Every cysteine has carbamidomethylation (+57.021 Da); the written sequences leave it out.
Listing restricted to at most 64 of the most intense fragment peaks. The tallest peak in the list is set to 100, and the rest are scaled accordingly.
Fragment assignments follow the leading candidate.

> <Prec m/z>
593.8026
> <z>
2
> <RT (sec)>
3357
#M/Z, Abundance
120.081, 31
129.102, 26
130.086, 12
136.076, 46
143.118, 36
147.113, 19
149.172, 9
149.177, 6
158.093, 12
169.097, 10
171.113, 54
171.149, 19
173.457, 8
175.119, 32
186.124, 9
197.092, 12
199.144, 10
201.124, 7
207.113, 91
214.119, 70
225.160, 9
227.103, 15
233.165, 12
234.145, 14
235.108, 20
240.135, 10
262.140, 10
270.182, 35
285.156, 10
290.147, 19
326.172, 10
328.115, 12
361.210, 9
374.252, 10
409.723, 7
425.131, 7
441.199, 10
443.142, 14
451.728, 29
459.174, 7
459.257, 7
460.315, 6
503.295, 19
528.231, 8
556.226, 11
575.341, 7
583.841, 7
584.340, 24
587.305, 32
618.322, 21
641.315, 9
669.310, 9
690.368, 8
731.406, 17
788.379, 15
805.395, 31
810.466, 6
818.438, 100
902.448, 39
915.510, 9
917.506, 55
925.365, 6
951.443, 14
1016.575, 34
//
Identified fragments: y1 = 147.113; y2 = 234.145; y4 = 460.315; y5 = 575.341; y6 = 690.368; y7 = 805.395; y8 = 902.448; y8++ = 451.728; b2 = 214.119; b3 = 285.156; y1-H2O = 129.102; y1-NH3 = 130.086; b2-NH3 = 197.092; a2 = 186.124; int PN[Deamidated]D = 328.115; int PN[Deamidated]DD = 443.142; int N[Deamidated]DDL = 459.174; int PN[Deamidated]DDL = 556.226; int PN[Deamidated]DDLI = 669.310
Leading candidate: VNAPN[Deamidated]DDLISK (0.99)
PTMs: deamidation on N5 | Formula: C50H83N13O20 | Mass error: +2.5 ppm | Share of listed intensity explained: 27% | Organism: Fusobacterium nucleatum | Stretches of unproven order: V1-N2

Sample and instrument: Organism of origin: Fusobacterium nucleatum subsp. nucleatum ATCC 23726. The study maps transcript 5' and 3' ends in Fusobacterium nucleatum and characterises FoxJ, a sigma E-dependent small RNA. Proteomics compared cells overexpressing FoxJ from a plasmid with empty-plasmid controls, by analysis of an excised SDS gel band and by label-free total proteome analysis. Experimental condition: strain: ATCC 23726; material: cells; genome: NZ_CP028109.1. Protease for the digest: trypsin. Instrument and fragmentation method: Orbitrap Fusion, HCD.